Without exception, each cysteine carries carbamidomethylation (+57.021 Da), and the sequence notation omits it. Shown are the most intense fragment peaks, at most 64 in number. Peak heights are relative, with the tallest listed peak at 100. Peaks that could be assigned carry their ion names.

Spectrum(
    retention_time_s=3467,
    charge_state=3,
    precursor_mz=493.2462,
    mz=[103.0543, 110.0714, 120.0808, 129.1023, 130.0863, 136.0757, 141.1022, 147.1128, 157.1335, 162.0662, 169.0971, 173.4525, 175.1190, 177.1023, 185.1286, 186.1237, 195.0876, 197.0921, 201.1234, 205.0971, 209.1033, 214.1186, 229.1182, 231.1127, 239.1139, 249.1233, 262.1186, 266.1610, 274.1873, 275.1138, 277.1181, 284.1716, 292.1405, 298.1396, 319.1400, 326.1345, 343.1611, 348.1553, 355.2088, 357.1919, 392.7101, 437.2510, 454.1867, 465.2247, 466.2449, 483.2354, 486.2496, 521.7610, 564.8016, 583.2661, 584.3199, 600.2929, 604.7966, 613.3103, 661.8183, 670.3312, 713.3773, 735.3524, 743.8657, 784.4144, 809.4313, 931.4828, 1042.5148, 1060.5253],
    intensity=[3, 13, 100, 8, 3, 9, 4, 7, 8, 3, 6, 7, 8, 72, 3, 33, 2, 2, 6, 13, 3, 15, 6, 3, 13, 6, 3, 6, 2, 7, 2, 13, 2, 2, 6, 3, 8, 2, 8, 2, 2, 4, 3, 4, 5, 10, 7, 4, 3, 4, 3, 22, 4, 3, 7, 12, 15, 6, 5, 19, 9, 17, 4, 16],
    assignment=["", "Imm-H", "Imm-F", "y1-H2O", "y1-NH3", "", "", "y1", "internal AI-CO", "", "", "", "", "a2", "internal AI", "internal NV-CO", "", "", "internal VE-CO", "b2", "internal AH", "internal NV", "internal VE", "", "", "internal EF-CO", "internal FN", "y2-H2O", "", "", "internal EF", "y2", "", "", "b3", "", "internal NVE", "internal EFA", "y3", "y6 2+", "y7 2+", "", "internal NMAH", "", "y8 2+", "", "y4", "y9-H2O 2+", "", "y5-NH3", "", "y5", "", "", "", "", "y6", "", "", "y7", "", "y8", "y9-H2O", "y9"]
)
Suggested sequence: GFNVEFAINMAHK
Assignment confidence: confident, 99%
Mods: none; Calculated monoisotopic mass: 1476.7184 Da; Precursor mass error: -1.1 ppm; Intensity explained: 76%; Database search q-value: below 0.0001; Organism: Sulfurospirillum multivorans; Measured neutral mass: 1476.717 Da; Residues the ladder does not order: G1-F2

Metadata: Organisms in this study: Sulfurospirillum multivorans and Sulfurospirillum cavolei NBRC 109482. Sample conditions: material: cells; extract: crude extract, short SDS gel cleanup. Proteins were subjected to digestion with trypsin. Instrument and fragmentation method: Orbitrap Fusion, HCD.